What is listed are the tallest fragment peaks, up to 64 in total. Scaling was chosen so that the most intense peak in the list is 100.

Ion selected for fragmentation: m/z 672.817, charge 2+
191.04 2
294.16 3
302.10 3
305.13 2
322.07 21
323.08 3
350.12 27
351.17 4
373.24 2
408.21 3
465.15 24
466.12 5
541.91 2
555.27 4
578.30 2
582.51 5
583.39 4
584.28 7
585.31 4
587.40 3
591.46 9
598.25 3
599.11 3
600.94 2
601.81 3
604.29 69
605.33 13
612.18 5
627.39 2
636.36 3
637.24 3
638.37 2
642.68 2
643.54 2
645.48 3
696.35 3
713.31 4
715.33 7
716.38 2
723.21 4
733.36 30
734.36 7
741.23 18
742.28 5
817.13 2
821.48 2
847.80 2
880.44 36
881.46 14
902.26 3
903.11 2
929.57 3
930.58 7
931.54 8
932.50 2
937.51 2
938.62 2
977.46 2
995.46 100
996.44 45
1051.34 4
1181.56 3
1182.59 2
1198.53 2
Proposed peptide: YWDFEPVNFK
Confidence: confident
PTMs: none | Formula: C67H85N13O17 | Cleavages seen: 8 of 9 | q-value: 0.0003 | From protein: Ribonuclease R (rnr, Q602B2) | Organism: Mesomycoplasma hyopneumoniae | Neutral mass: 1343.619 Da | Order taken from the database: P6-V7
Fragment assignments: {"y2": 294.16, "a2": 322.07, "b2": 350.12, "b2 13C": 351.17, "y3": 408.21, "b3": 465.15, "b3 13C": 466.12, "a4": 584.28, "y9 2+": 591.46, "y5": 604.29, "y5 13C": 605.33, "b4": 612.18, "a5": 713.31, "y6-H2O": 715.33, "b5-H2O": 723.21, "y6": 733.36, "y6 13C": 734.36, "b5": 741.23, "b5 13C": 742.28, "y7": 880.44, "y7 13C": 881.46, "b7": 937.51, "y8-H2O": 977.46, "y8": 995.46, "y8 13C": 996.44, "b8": 1051.34, "b9": 1198.53}

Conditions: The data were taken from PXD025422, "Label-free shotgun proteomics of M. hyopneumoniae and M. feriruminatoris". Organisms in this study: Mesomycoplasma hyopneumoniae 232 and Mycoplasma feriruminatoris. Washed cell pellets lysed in urea or SDS (FASP) buffer, reduced, alkylated, digested with Lys-C then trypsin, C18 desalted; nanoLC C18 120 min gradient on LTQ-Orbitrap Velos Pro, positive DDA top-20 CID. Sample details: strain: 232; material: cells; medium: Hayflick medium without glucose with 0.5% sodium pyruvate; time: 48 h growth. Peptides were generated by digestion with trypsin. Which instrument and fragmentation? LTQ Orbitrap Velos and CID. Fragment masses are of low resolution, good to about 0.5 m/z.